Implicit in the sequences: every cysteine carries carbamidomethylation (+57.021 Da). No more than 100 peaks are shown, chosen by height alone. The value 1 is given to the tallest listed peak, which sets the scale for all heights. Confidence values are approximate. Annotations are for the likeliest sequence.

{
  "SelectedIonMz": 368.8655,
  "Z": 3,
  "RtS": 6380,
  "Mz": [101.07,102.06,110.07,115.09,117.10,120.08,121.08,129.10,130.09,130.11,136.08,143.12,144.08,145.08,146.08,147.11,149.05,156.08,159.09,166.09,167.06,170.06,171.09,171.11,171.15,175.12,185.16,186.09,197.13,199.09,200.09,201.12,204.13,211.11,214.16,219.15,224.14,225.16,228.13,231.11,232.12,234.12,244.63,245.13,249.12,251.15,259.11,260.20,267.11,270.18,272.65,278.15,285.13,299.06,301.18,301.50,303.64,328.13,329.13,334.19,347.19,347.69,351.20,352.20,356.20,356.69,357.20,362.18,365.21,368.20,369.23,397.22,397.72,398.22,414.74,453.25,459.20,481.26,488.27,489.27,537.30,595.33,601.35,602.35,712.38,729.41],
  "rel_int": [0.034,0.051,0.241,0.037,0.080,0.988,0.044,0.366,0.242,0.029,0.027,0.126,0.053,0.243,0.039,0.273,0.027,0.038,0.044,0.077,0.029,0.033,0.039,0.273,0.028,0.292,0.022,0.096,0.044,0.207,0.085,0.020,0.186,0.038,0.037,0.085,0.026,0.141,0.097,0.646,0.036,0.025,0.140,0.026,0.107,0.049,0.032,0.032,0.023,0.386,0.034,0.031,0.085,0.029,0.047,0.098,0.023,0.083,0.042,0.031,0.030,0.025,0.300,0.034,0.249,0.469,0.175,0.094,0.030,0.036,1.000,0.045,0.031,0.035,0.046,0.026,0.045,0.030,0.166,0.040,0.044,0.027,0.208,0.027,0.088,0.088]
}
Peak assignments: 101.07 is immonium Q, 102.06 is a1, 110.07 is immonium H, 120.08 is immonium F, 121.08 is immonium F isotope, 129.10 is y1-H2O, 130.09 is y1-NH3, 130.11 is y1-H2O isotope, 147.11 is y1, 204.13 is y2, 228.13 is int. VQ, 244.63 is y4++, 249.12 is a2, 251.15 is int. LH, 259.11 is b2-H2O, 285.13 is int. HF, 301.18 is y5++, 351.20 is y3, 352.20 is y3 isotope, 356.69 is y6-NH3++, 357.20 is y6-NH3++ isotope, 365.21 is y6++, 398.22 is int. LHF, 414.74 is y7++, 488.27 is y4, 489.27 is y4 isotope, 601.35 is y5, 602.35 is y5 isotope, 712.38 is y6-NH3, 729.41 is y6
Proposed peptide: EFVQLHFGK (0.99)
Modified residues: none
Error: -1.5 ppm
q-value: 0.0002
Observed mass: 1103.575 Da
Order taken from the database: E1-F2

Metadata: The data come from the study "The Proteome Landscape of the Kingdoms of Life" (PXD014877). Recorded for this sample: organism: Gallus gallus; fraction: high-pH fraction 7. Proteolytic enzyme: trypsin. Recorded with HCD fragmentation (instrument: Q Exactive).